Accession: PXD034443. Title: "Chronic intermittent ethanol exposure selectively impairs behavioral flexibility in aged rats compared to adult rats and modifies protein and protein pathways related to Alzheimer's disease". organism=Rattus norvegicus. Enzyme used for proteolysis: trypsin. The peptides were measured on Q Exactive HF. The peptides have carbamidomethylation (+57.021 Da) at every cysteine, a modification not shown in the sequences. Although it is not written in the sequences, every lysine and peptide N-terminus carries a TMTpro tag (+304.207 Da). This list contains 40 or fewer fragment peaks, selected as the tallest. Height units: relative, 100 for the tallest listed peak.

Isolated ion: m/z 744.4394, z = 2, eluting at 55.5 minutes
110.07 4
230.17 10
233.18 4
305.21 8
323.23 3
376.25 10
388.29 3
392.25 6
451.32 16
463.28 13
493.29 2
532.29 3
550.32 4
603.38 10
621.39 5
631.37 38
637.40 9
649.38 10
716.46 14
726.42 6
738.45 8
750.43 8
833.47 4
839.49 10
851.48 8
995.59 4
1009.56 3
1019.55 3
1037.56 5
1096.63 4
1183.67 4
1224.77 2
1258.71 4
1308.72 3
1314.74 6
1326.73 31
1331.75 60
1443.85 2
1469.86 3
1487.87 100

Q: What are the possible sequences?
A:
1. STGVTTWK: 99%

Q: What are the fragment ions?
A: 1487.87 = p, 631.37 = b4-H2O, 451.32 = y1, 839.49 = y4, 649.38 = b4, 637.40 = y2, 738.45 = y3, 305.21 = tag ion, 851.48 = b6, 750.43 = b5, 392.25 = b1, 621.39 = a4, 1037.56 = b7, 833.47 = b6-H2O, 550.32 = b3, 1096.63 = y7, 995.59 = y6, 1009.56 = a7, 1019.55 = b7-H2O, 493.29 = b2

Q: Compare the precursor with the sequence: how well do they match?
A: A theoretical m/z of 744.4393 puts the error at +0.1 ppm.

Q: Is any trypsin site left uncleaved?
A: It has none.

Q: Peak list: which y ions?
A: y1, y2, y3, y4, y6 and y7.

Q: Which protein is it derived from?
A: Inter-alpha-trypsin inhibitor heavy chain H3 (Itih3, Q63416), residues 326 to 333.